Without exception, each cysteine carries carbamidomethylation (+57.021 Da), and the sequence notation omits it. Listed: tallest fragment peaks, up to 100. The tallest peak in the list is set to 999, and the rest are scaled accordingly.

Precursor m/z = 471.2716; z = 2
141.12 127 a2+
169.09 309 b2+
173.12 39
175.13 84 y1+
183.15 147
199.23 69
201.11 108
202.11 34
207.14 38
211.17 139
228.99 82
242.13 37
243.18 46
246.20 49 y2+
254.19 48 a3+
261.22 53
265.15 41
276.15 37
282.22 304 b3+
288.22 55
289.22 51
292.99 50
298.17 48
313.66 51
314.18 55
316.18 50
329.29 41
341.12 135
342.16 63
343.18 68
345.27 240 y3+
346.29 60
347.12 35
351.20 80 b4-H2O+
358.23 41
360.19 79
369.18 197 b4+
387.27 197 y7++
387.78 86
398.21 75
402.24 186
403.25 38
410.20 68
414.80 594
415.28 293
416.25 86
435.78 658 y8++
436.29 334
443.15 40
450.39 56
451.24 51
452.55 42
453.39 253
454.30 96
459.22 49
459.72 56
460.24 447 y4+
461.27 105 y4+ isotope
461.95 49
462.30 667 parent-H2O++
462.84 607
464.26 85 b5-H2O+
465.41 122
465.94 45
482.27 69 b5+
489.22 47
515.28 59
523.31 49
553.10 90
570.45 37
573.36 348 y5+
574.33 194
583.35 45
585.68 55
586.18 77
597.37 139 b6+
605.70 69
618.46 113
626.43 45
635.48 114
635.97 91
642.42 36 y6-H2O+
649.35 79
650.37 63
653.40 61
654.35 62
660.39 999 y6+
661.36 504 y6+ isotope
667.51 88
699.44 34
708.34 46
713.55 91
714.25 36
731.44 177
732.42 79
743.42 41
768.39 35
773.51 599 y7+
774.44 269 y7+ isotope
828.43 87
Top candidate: APISLDVAR
Match confidence: 0.99
Modified residues: none
Calculated mass: 940.5342 Da
Intensity explained: 48%
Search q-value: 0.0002
Organism: Prymnesium parvum
Residues the ladder does not order: none

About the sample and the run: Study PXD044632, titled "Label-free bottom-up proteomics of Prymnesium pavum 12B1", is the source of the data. Taxonomy: Prymnesium parvum. Sample conditions: strain: 12B1; material: lyophilized cell pellet; extract: tryptic peptides (urea/SDS lysate). Protein digestion was performed with trypsin. How were the spectra acquired? On Orbitrap Fusion, using CID. Fragment tolerance: 0.5 m/z.